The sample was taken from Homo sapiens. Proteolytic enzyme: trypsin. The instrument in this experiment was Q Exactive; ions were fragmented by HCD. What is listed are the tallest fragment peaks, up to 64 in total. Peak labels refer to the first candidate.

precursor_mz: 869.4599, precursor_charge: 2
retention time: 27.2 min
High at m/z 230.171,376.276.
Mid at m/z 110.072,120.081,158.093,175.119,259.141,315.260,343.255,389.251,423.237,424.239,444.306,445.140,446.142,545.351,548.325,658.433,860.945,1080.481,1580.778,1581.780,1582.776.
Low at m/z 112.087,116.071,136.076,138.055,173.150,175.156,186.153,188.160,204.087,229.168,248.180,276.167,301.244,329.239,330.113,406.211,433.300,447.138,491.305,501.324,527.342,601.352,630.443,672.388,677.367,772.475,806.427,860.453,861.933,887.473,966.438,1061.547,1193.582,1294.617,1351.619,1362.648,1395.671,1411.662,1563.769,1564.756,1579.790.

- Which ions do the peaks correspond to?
  y1: 376.276
y2: 491.305
y3: 548.325
y4: 677.367
y6: 966.438
y7: 1080.481
y8: 1193.582
y9: 1294.617
y10: 1395.671
b1: 343.255
b2: 444.306
b3: 545.351
b4: 658.433
b5: 772.475
b7: 1061.547
b10: 1362.648
b3-18: 527.342
a1: 315.260
a4: 630.443
precursor-18^2+: 860.453
precursor-17^2+: 860.945
whole tag: 230.171

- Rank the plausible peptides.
  [TMT6plex]-LTTINC[Carbamidomethyl]EEGDK[TMT6plex] (firm)

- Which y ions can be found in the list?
  y1, y2, y3, y4, y6, y7, y8, y9 and y10.

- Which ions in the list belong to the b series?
  b1, b2, b3, b4, b5, b7 and b10.

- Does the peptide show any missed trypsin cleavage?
  Zero missed sites.